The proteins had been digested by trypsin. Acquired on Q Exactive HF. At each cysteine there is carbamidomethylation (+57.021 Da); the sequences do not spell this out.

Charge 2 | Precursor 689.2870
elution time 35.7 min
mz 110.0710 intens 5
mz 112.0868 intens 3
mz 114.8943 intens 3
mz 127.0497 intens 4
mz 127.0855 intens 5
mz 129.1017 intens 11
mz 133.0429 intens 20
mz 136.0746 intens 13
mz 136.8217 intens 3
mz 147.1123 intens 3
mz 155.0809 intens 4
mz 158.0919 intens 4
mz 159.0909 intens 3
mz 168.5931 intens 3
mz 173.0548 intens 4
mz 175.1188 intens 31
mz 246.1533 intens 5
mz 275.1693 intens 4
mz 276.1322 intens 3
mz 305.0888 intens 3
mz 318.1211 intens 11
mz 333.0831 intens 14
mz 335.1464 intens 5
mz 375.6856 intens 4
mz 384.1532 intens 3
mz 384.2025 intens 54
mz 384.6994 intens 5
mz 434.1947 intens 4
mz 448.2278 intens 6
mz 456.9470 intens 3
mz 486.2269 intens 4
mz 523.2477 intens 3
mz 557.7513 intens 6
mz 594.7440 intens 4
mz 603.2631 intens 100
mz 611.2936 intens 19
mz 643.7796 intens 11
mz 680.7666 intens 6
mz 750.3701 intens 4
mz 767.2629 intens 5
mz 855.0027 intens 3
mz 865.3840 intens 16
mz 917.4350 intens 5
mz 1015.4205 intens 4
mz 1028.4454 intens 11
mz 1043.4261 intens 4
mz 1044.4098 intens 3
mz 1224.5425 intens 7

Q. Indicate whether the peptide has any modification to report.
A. No modification to report.

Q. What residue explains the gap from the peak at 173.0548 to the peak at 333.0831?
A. Peak-to-peak difference 160.0283; matches cysteine (C) with carbamidomethylation, residue mass 160.0306.

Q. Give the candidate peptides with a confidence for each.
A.
  GDCYDRYLCR (prob. 99%)

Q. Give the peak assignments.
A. y1 +R (175.1188), y2 +C (335.1464), y3 +L (448.2278), y4 +Y (611.2936), y5(2+) +R (384.2025), y7(2+) +YD (523.2477), y8(2+) +C (603.2631), b2 +GD (173.0548), b3 +C (333.0831), b6 +YDR (767.2629), b8 +YL (1043.4261), y1-NH3 (158.0919), y2-NH3 (318.1211), y5-NH3 (750.3701), y5-NH3(2+) (375.6856), y6-NH3 (865.3840), y7-NH3 (1028.4454), y8-NH3(2+) (594.7440), a3 (305.0888), a8 (1015.4205), precursor-NH3(2+) (680.7666), immonium R-NH3 (112.0868), immonium C(cam) (133.0429), immonium Y (136.0746)

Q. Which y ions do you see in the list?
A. y1, y2, y3, y4, y5, y7 and y8.

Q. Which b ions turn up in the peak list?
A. b2, b3, b6 and b8.